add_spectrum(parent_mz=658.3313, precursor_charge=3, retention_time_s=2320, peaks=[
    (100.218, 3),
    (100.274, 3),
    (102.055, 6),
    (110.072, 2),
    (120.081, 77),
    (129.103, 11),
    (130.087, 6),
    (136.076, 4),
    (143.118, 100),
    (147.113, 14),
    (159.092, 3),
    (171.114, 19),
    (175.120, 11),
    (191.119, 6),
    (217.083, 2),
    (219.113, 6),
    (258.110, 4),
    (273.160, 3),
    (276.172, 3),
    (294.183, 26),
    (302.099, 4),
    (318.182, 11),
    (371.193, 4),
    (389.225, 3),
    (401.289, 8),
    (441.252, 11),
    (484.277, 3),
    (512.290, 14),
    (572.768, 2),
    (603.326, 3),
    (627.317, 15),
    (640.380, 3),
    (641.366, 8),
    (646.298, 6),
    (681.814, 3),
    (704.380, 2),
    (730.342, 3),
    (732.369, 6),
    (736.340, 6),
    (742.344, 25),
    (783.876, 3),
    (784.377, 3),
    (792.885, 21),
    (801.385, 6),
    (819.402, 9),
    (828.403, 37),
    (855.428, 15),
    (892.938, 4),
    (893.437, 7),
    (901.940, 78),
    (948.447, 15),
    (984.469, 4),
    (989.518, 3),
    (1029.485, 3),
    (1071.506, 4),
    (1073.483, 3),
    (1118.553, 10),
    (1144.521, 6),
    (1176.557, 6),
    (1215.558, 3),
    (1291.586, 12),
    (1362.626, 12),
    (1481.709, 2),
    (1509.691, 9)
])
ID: GIFAIRDESELDDAFFK
Assignment confidence: 0.99
Monoisotopic mass: 1971.9578 Da; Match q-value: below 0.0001; Organism: Nitratidesulfovibrio vulgaris; Precursor neutral mass: 1971.972 Da
Fragment matches:
Imm-E	102.055
Imm-F	120.081
y1-H2O	129.103
y1-NH3	130.087
a2	143.118
y1	147.113
b2	171.114
int. FA-CO	191.119
int. ES	217.083
int. FA	219.113
y2-H2O	276.172
y2	294.183
int. DDA	302.099
b3	318.182
y3	441.252
y4	512.290
y5	627.317
y12^2+	736.340
y6	742.344
y13-H2O^2+	783.876
y13-NH3^2+	784.377
y13^2+	792.885
y14-H2O^2+	819.402
y14^2+	828.403
y7	855.428
y15-H2O^2+	892.938
y15-H2O^2+ 13C	893.437
y15^2+	901.940
y8	984.469
b9	989.518
y9	1071.506
b10	1118.553

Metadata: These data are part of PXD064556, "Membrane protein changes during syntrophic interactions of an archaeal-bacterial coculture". Organisms in this study: Nitratidesulfovibrio vulgaris str. Hildenborough and Methanococcus maripaludis S2. Sample conditions: material: whole cells; medium: CCMA medium, anaerobic, 37 °C; time: stationary phase. The peptides come from proteins digested with trypsin. Spectra from Orbitrap Exploris 480, fragmentation method HCD.